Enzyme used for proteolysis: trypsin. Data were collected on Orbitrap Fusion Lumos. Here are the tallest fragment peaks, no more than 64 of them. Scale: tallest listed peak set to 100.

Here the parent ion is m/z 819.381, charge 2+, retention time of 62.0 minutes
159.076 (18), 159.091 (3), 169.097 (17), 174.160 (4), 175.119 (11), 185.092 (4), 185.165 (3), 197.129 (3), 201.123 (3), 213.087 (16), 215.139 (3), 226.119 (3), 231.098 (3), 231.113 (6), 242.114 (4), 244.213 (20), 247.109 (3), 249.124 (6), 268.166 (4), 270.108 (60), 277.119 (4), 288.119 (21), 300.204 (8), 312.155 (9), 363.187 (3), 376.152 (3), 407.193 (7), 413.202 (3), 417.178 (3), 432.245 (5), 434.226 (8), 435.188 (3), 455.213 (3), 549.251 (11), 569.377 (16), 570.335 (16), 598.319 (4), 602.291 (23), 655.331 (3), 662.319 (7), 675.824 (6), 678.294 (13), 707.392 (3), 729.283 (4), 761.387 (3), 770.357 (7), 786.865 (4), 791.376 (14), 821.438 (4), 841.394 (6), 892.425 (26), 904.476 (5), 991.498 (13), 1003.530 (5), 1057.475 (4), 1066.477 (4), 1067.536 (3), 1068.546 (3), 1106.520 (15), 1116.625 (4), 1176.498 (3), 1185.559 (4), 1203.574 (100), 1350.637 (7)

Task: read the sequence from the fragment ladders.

The 2+ precursor ion, m/z 819.381, has neutral mass 1636.747 Da.

The y-ion series, read from the C-terminus, with a start of 19.018 (water plus a proton):
y ion 363.187: +344.169 = a gap that this step does not resolve
y ion 434.226: +71.039 = A
y ion 549.251: +115.025 = D
y ion 678.294: +129.043 = E
y ion 791.376: +113.082 = L/I
y ion 892.425: +101.049 = T
y ion 991.498: +99.073 = V
y ion 1106.520: +115.022 = D
y ion 1203.574: +97.054 = P
y ion 1350.637: +147.063 = F
Gap between the last y ion and the whole peptide (MH+): 287.12 = maybe T + W; order not shown

b series, reading in from the N-terminus, initial value a proton (1.007):
b2 159.076: +158.069 = maybe A + S, or G + T; order not shown
b3 288.119: +129.043 = E
b4 435.188: +147.069 = F

Result: <gap 158.069>EFPDVTLEDA<gap 344.169>, incomplete where a mass is shown. Any L could be I.

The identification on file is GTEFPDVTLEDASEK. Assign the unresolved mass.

Gap 158.069 -> GT (158.069)
Gap 344.169 -> SEK (344.170)
The peptide's calculated mass is 1636.747 Da.

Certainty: high
Interpreted peaks: y3 +SEK = 363.187, y4 +A = 434.226, y5 +D = 549.251, y6 +E = 678.294, y7 +L = 791.376, y8 +T = 892.425, y9 +V = 991.498, y10 +D = 1106.520, y11 +P = 1203.574, y11^2 = 602.291, y12 +F = 1350.637, y12^2 = 675.824, b2 +GT = 159.076, b3 +E = 288.119, b4 +F = 435.188, y11-H2O = 1185.559, b3-H2O = 270.108, b4-H2O = 417.178, a4 = 407.193, int. PD-CO = 185.092, int. TL-H2O = 197.129, int. VT = 201.123, int. PD = 213.087, int. TL = 215.139, int. TE = 231.098, int. EF-CO = 249.124, int. EF = 277.119, int. PDV = 312.155, int. PDVT = 413.202, int. PDVTLE = 655.331